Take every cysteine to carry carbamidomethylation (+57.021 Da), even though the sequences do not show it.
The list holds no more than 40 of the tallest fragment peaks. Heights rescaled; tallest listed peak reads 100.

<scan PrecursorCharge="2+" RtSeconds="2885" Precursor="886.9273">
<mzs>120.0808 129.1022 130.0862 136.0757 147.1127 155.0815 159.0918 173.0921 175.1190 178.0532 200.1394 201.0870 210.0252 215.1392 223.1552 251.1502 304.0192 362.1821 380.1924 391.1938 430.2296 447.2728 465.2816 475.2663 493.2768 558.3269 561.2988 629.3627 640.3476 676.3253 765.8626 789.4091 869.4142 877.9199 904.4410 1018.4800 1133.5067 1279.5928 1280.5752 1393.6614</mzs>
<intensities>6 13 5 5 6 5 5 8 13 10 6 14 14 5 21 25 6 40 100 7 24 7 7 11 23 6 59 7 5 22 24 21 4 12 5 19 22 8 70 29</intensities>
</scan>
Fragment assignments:
380.1924 b3
1280.5752 y11
561.2988 y5
362.1821 b3-H2O
1393.6614 y12
251.1502 internal LH
765.8626 y13²⁺
493.2768 b4
1133.5067 y10
676.3253 y6
789.4091 y7
223.1552 internal LH-CO
1018.4800 y9
175.1190 y1
877.9199 prec-H2O²⁺
475.2663 b4-H2O
465.2816 a4
391.1938 y3
120.0808 immonium F
215.1392 a2
904.4410 y8
640.3476 b5
869.4142 b7
Ranking:
1. ELHIFDNDLN[+0.9840]GISER, 99%
Modifications: deamidation on N10
Error: +1.3 ppm
Cleavages seen: 11 of 14
Precursor neutral mass: 1771.840 Da
Order not shown by the fragments: E1-L2, G11-I12, S13-E14

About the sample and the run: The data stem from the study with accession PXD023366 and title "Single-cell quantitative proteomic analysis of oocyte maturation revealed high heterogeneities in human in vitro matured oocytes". The biological source of the sample is Homo sapiens. Experimental condition: material: oocyte (single cell); time: metaphase II; treatment: in vitro maturation. Digestion of the proteins employed trypsin. MS instrument: Q Exactive HF | fragmentation: HCD.